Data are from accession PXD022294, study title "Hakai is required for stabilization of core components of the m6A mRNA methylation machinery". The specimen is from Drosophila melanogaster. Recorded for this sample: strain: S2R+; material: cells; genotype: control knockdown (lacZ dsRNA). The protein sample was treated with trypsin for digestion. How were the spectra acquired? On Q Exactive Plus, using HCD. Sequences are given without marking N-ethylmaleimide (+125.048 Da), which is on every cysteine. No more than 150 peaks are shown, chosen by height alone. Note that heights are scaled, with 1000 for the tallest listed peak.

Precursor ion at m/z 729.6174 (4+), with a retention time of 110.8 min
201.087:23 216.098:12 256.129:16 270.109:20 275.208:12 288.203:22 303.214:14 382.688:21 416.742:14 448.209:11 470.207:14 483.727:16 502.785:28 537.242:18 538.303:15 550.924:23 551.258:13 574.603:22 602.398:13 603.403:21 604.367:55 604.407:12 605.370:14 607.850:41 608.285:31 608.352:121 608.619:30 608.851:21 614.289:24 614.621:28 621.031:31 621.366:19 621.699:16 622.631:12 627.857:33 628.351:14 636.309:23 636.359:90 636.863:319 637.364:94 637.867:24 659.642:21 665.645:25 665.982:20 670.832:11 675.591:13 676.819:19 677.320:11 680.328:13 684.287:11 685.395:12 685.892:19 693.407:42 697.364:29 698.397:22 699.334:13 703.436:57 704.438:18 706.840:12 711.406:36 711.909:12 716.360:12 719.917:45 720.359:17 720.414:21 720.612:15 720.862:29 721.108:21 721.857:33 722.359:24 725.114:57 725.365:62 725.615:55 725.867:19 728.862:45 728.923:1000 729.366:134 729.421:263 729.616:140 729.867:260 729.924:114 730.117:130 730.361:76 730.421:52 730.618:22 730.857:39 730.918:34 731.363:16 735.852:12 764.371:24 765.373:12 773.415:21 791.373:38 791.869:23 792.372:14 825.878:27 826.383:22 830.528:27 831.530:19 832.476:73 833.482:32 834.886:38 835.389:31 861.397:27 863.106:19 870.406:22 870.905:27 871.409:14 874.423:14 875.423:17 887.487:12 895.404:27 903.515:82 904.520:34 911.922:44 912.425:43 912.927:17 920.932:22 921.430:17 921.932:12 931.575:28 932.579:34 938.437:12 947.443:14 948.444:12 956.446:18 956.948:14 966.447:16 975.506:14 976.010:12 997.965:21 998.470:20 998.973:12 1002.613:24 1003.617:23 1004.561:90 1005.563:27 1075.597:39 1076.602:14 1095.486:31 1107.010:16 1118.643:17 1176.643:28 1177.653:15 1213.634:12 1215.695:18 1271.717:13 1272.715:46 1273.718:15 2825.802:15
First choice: AEQHAVQMAEKETQSATATAEVSELKK
Confidence: 99%
Calculated monoisotopic mass: 2914.4342 Da | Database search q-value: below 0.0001 | Protein's organism: Drosophila melanogaster
Labelled peaks:
- y2, 275.208
- y5, 604.367
- y6, 703.436
- y7, 832.476
- y7 2+, 416.742
- y8, 903.515
- y9, 1004.561
- y9 2+, 502.785
- y10, 1075.597
- y10 2+, 538.303
- y11, 1176.643
- y18 2+, 975.506
- y24 3+, 863.106
- b2, 201.087
- b5, 537.242
- b6, 636.309
- b7, 764.371
- b7 2+, 382.688
- b8, 895.404
- b8 2+, 448.209
- b9, 966.447
- b9 2+, 483.727
- b10, 1095.486
- b12 2+, 676.819
- b14 2+, 791.373
- b15 2+, 834.886
- b16 2+, 870.406
- b17 2+, 920.932
- b17 3+, 614.289
- b18 2+, 956.446
- b21 2+, 1107.010
- y15-H2O 2+, 773.415
- b15-H2O 2+, 825.878
- b16-H2O 2+, 861.397
- b17-H2O 2+, 911.922
- b18-H2O 2+, 947.443
- b19-H2O 2+, 997.965
- prec-H2O 4+, 725.114
- prec-NH3 4+, 725.365
- prec 4+, 729.616
- int(QS), 216.098
- y5 iso1, 605.370
- b17 3+ iso1, 614.621
- b12 2+ iso1, 677.320
- y6 iso1, 704.438
- prec-NH3 4+ iso1, 725.615
- prec-NH3 4+ iso2, 725.867
- prec 4+ iso1, 729.867
- prec 4+ iso2, 730.117
- b7 iso1, 765.373
- b14 2+ iso1, 791.869
- b14 2+ iso2, 792.372
- b15-H2O 2+ iso1, 826.383
- y7 iso1, 833.482
- b15 2+ iso1, 835.389
- b16 2+ iso1, 870.905
- b16 2+ iso2, 871.409
- y8 iso1, 904.520
- b17-H2O 2+ iso1, 912.425
- b17-H2O 2+ iso2, 912.927
- b17 2+ iso1, 921.430
- b17 2+ iso2, 921.932
- b18 2+ iso1, 956.948
- y18 2+ iso1, 976.010
- b19-H2O 2+ iso1, 998.470
- b19-H2O 2+ iso2, 998.973
- y9 iso1, 1005.563
- y10 iso1, 1076.602
- y11 iso1, 1177.653